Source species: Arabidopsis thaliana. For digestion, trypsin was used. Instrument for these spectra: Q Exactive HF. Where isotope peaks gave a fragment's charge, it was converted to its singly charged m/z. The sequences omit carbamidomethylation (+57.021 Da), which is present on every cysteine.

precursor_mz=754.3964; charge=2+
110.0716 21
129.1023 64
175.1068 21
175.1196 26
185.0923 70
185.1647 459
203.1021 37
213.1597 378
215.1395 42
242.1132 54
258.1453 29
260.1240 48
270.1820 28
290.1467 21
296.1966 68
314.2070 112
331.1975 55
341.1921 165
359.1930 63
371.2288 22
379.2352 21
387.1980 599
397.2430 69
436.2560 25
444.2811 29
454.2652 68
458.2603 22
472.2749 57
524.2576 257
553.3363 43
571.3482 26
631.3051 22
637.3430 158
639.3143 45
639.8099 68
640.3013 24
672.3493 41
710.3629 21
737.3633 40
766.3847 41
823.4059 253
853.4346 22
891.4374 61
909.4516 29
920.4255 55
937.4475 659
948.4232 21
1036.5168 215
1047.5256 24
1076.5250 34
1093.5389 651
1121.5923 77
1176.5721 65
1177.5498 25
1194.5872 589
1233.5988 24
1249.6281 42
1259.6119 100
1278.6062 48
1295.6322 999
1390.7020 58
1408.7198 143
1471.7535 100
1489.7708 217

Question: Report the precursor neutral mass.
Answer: Applying (m/z − 1.00728) × 2 yields 1506.778 Da.

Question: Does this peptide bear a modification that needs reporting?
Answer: Yes, namely formylation on S13.

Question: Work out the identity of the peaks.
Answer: {"175.1196": "y1 +R", "290.1467": "y2 +S[+27.9949]", "387.1980": "y3 +P", "524.2576": "y4 +H", "637.3430": "y5 +L", "766.3847": "y6 +E", "823.4059": "y7 +G", "937.4475": "y8 +N", "1036.5168": "y9 +V", "1093.5389": "y10 +G", "1194.5872": "y11 +T", "1295.6322": "y12 +T", "1408.7198": "y13 +L", "213.1597": "b2 +VL", "314.2070": "b3 +T", "472.2749": "b5 +TG", "571.3482": "b6 +V", "1121.5923": "b11", "920.4255": "y8-NH3", "1176.5721": "y11-H2O", "1177.5498": "y11-NH3", "1278.6062": "y12-NH3", "639.3143": "y12-H2O^2", "639.8099": "y12-NH3^2", "1390.7020": "y13-H2O", "296.1966": "b3-H2O", "397.2430": "b4-H2O", "454.2652": "b5-H2O", "553.3363": "b6-H2O", "853.4346": "b9-H2O", "185.1647": "a2", "444.2811": "a5", "175.1068": "internal-TT-CO", "185.0923": "internal-TT-H2O", "203.1021": "internal-TT", "215.1395": "internal-LT", "242.1132": "internal-TTG-H2O", "258.1453": "internal-TGV", "260.1240": "internal-TTG", "359.1930": "internal-TTGV", "110.0716": "immonium H"}

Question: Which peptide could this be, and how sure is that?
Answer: VLTTGVNGELHPS[+27.9949]R
ID confidence: strong
Runners-up: n/a